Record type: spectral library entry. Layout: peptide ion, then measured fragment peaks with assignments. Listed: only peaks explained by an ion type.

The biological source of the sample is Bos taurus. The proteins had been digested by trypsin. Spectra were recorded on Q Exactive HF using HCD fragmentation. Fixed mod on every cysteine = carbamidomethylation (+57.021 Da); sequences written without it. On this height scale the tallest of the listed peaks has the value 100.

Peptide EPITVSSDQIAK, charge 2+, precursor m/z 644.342
129.102;20% y1-H2O
147.113;26% y1
199.108;12% a2
201.123;8% y2-NH3
209.092;27% b2-H2O
218.150;10% y2
227.102;8% b2
331.236;8% y3
418.155;13% internal SSDQ
423.223;22% b4-H2O
661.348;15% y6
748.382;100% y7
847.449;39% y8
948.497;55% y9
957.450;17% b9
1061.575;16% y10
Certainty: near certain, 99%

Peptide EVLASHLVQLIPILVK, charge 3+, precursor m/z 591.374
129.101;19% y1-H2O
147.113;30% y1
201.124;100% a2
229.121;20% b2
246.183;16% y2
285.205;16% y5 2+
296.135;13% internal ASH
324.227;36% internal LIP
359.264;24% y3
569.402;95% y5
619.326;16% b6-H2O
682.487;16% y6
732.403;25% b7-H2O
831.475;23% b8-H2O
923.637;14% y8
959.532;38% b9-H2O
1022.686;13% y9
1072.608;19% b10-H2O
Certainty: near certain, 99%

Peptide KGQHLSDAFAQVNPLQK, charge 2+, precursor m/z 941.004
110.071;20% Imm-H
129.101;14% y1-H2O
147.112;22% y1
183.149;13% internal PL-CO
211.145;12% internal PL
258.144;26% y2-NH3
275.171;25% y2
451.242;19% b4
485.309;100% y4
528.260;12% b10 2+
536.331;15% a5
564.327;31% b5
592.296;39% b11 2+
599.351;38% y5
641.830;23% b12 2+
698.849;39% b13 2+
747.375;19% b14 2+
766.381;21% b7
837.420;20% b8
897.511;14% y8
984.482;25% b9
1055.515;31% b10
1115.620;13% y10
1183.585;42% b11
1254.666;19% a12
1282.658;52% b12
1317.675;39% y12
1379.678;12% b13-NH3
1396.696;97% b13
1430.765;11% y13
1567.840;12% y14
1606.839;18% b15
Certainty: near certain, 99%